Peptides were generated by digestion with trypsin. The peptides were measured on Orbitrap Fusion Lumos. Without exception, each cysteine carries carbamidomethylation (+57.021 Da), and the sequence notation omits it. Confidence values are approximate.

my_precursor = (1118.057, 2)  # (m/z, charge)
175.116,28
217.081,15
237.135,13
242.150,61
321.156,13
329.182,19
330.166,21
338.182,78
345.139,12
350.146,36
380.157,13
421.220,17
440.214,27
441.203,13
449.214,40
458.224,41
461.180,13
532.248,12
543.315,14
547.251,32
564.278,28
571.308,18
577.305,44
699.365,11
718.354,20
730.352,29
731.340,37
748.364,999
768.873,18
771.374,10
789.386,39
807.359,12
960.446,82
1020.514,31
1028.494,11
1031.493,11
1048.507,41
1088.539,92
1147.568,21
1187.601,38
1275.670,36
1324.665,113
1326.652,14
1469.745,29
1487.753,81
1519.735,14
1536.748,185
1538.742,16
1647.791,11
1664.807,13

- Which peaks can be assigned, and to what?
  175.116 is y1+ | 338.182 is y2+ | 564.278 is y4+ | 748.364 is y6+ | 960.446 is y8+ | 1088.539 is y9+ | 1187.601 is y10+ | 1324.665 is y11+ | 1536.748 is y13+ | 768.873 is y13++ | 1664.807 is y14+ | 242.150 is b2+ | 329.182 is b3+ | 458.224 is b4+ | 571.308 is b5+ | 699.365 is b6+ | 1048.507 is b9+ | 1147.568 is b10+ | 1275.670 is b11+ | 1487.753 is b13+ | 321.156 is y2-NH3+ | 449.214 is y3-H2O+ | 547.251 is y4-NH3+ | 730.352 is y6-H2O+ | 731.340 is y6-NH3+ | 1519.735 is y13-NH3+ | 1647.791 is y14-NH3+ | 440.214 is b4-H2O+ | 441.203 is b4-NH3+ | 1469.745 is b13-H2O+ | 543.315 is a5+ | 1020.514 is a9+ | 217.081 is internal SE | 237.135 is internal HV | 330.166 is internal SEL | 345.139 is internal QSE | 350.146 is internal PDH | 577.305 is internal PDHVK

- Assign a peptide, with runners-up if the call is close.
  LQSELQPDHVKPDPSPEYR (confidence 99%)

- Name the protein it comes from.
  FAD-binding PCMH-type domain-containing protein (g.35130, A0A1B6GZG4, Cuerna arida), residues 520 to 538.

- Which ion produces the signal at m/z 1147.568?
  The ion observed at m/z 1147.568 is b10+. It represents the first 10 residues (LQSELQPDHV), charge 1+.